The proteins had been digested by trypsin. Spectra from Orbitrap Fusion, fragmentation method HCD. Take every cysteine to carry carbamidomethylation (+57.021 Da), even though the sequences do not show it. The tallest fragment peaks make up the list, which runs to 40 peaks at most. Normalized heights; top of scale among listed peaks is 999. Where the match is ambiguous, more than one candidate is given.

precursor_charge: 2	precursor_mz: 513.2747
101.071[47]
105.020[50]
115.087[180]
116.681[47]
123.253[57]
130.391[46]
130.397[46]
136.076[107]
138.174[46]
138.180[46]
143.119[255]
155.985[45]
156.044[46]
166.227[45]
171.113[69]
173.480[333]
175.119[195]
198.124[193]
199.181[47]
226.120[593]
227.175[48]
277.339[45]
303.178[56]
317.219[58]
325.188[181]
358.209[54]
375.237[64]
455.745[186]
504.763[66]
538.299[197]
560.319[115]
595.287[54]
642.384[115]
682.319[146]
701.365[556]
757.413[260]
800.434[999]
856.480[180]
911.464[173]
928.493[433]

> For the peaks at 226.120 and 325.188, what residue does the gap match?
That is a gap of 99.068, so it matches valine (V) (residue mass 99.068).

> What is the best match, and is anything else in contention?
PQVYYLSR 99%

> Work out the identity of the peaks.
y1 (175.119) | y3 (375.237) | y4 (538.299) | y5 (701.365) | y6 (800.434) | y7 (928.493) | b2 (226.120) | b3 (325.188) | y3-NH3 (358.209) | y7-NH3 (911.464) | y7-H2O^2 (455.745) | a2 (198.124) | parent-NH3^2 (504.763) | imm Q (101.071) | imm Y (136.076)